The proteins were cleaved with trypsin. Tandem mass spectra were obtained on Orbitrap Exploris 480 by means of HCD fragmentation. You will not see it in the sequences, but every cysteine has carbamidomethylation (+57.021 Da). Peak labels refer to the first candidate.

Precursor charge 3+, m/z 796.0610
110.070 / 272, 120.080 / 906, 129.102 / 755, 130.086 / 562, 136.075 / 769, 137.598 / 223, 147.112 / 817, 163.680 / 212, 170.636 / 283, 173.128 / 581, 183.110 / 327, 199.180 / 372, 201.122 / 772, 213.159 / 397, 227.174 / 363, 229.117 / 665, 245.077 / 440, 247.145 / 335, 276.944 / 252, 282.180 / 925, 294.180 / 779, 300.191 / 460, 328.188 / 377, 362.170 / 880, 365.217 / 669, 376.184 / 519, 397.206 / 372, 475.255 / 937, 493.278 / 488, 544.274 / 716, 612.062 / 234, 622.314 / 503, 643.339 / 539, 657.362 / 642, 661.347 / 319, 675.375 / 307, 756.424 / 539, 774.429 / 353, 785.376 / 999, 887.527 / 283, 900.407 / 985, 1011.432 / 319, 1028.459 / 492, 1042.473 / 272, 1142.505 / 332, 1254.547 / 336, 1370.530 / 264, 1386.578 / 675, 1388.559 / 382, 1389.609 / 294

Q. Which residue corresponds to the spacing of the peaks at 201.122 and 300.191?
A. A residue mass of 99.068, that of valine (V), matches the observed gap of 99.069.

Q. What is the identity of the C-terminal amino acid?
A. Lysine (K)

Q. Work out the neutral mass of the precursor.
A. Take the m/z, subtract 1.00728, multiply what remains by 3, and you get 2385.161 Da.

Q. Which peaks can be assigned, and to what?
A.
785.376	y6
900.407	y7
475.255	VLDF internal
282.180	b3-H2O
120.080	F immonium
362.170	DFV internal
147.112	y1
294.180	y2
201.122	b2
136.075	Y immonium
129.102	y1-H2O
1386.578	y11
365.217	y3
229.117	LD internal
657.362	b6-H2O
173.128	a2
130.086	y1-NH3
756.424	b7-H2O
376.184	LDF internal
622.314	y5
1028.459	y8
493.278	y4
300.191	b3
245.077	DE internal
213.159	VL internal
328.188	VLD internal
199.180	LL-CO internal
227.174	LL internal
774.429	b7
1254.547	y10-NH3
247.145	y4++
1142.505	y9
183.110	y3++
1011.432	y8-NH3
675.375	b6
887.527	b8

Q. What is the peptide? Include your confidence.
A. LSVLDFVLLDENQDYEQAFK
Reliability: 99%

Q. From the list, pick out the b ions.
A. b2, b3, b6, b7 and b8.